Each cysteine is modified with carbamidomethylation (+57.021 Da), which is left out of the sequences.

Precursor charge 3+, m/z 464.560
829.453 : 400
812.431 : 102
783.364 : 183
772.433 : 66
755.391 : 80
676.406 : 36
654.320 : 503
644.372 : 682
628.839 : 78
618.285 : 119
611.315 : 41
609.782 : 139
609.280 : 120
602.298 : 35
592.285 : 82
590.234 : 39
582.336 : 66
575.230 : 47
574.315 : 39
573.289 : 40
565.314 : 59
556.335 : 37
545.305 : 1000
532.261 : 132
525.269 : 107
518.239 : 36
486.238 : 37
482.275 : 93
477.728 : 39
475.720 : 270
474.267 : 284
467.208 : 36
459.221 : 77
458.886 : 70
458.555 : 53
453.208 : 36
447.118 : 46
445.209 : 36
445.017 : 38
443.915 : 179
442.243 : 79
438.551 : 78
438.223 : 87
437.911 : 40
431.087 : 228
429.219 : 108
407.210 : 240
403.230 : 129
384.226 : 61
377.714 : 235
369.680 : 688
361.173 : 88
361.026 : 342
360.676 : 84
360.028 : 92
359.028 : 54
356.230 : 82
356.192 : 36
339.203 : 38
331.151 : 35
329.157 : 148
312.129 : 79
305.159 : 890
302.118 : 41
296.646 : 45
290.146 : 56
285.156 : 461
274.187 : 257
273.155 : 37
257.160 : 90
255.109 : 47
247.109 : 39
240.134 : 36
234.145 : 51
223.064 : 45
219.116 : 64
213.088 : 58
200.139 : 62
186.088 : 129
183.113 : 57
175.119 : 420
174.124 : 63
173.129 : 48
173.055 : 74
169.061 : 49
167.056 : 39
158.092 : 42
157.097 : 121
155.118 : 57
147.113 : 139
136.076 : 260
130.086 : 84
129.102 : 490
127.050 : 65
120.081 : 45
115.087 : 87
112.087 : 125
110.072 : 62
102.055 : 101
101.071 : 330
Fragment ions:
102.055: Imm-E
112.087: Imm-R-17
136.076: Imm-Y
158.092: y1-17
173.055: b2
175.119: y1
290.146: y2
296.646: y4-17(2+)
305.159: y4(2+)
312.129: b3-17
329.157: b3
360.676: y5-18(2+)
369.680: y5(2+)
407.210: y9(3+)
429.219: y3-17
442.243: b4
458.555: prec-18(3+)
458.886: prec-17(3+)
459.221: prec-17(3+) 13C
467.208: y7-17(2+)
475.720: y7(2+)
482.275: internal DRLP
532.261: y8(2+)
592.285: y4-17
609.280: b10(2+)
609.782: b10(2+) 13C
654.320: b6
783.364: b7
Possible sequences: {"GDRLPDEYRDR": "99%"}
Molecular formula: C57H90N20O21
Calculated monoisotopic mass: 1390.6589 Da
Explained intensity: 38%
Bond coverage: 7 of 10
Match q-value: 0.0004
Source protein: Integral membrane protein-like protein (C7S16_2377, A0AAW9D0C1)
Location: 74-84
Protein's organism: Burkholderia thailandensis
Order not shown by the fragments: G1-D2, P5-D6, Y8-R9

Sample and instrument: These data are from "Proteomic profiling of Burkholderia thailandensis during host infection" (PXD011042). Organisms in this study: Homo sapiens and Burkholderia thailandensis. Experimental condition: extract: total lysate (input); fraction: gel band 10. Proteins were proteolysed with trypsin. These spectra were measured on Q Exactive.